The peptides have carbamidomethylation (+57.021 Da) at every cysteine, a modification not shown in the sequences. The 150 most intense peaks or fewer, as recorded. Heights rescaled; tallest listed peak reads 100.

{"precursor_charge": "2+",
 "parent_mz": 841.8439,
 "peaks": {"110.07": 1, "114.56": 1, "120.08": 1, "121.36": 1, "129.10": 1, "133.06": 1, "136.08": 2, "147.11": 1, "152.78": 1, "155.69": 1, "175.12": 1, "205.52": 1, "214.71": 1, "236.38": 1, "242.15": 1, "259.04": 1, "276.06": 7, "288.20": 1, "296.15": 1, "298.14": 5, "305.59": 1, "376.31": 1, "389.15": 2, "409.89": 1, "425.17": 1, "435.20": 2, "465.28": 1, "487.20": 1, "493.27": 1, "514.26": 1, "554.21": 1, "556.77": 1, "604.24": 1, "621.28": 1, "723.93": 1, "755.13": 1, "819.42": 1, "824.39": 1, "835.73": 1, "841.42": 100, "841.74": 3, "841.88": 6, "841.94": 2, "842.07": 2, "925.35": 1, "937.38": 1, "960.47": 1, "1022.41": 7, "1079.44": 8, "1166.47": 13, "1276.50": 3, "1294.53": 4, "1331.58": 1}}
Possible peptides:
1) DCIQSGPGCSWCQK [strong, 90%]
Mods: only the fixed ones | Elemental formula: C67H103N21O24S3 | Intensity explained: 25% | Bonds covered: 9 of 13 | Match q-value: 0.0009 | From protein: Integrin beta-2 (Itgb2, P11835) | Location: 36-49 | Precursor neutral mass: 1681.673 Da | Order not shown by the fragments: D1-C2, G8-S10, C12-Q13
Peaks accounted for: 129.10 is y1-H2O, 147.11 is y1, 242.15 is internal IQ, 276.06 is b2, 389.15 is b3, 435.20 is y3, 604.24 is b5, 621.28 is y4, 925.35 is y7, 1022.41 is y8, 1079.44 is y9, 1166.47 is y10, 1294.53 is y11

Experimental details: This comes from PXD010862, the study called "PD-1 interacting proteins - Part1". Organism of origin: Mus musculus. Conditions of this sample: material: CD4+ effector T cells; extract: Strep-Tactin affinity purification of PD-1 complexes. The digestion used trypsin. The mass spectrometer was Orbitrap Fusion Lumos. Note that fragments of known charge are reported as if singly charged.